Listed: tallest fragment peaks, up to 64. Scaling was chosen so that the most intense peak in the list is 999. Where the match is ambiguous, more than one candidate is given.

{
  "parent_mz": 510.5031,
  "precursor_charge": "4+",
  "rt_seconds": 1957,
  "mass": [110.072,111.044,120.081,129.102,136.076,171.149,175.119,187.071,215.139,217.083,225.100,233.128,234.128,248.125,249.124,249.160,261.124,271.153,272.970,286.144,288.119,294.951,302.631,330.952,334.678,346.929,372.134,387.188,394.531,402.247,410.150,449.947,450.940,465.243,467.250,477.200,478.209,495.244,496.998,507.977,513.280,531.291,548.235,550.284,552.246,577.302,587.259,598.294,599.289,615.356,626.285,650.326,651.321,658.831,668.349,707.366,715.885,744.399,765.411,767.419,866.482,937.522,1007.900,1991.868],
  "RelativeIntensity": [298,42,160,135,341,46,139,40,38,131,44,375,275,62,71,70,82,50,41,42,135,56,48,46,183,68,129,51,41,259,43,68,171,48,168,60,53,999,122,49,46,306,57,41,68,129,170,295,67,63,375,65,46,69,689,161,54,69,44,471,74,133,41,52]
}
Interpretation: (carb)-DQAHMPYTTAVIHEVQR (0.90)
PTMs: carbamylation on the N-terminus
Calculated monoisotopic mass: 2037.9691 Da
Precursor mass error: +7.0 ppm
Matched intensity: 26%
Source protein: Cytochrome P450 2D6 (CYP2D6, P10635)
Protein positions: 349-365
Species: Homo sapiens
Neutral mass: 2037.983 Da
Residues whose order the peaks leave open: D1-I12, V15-Q16
Fragment annotation:
- 668.349: y5
- 136.076: immonium Y
- 531.291: y4
- 110.072: immonium H
- 402.247: y3
- 334.678: y5 2+
- 175.119: y1
- 651.321: y5-NH3
- 513.280: y4-H2O

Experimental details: The sample under study is from Homo sapiens. The technique used to fragment the peptides was HCD.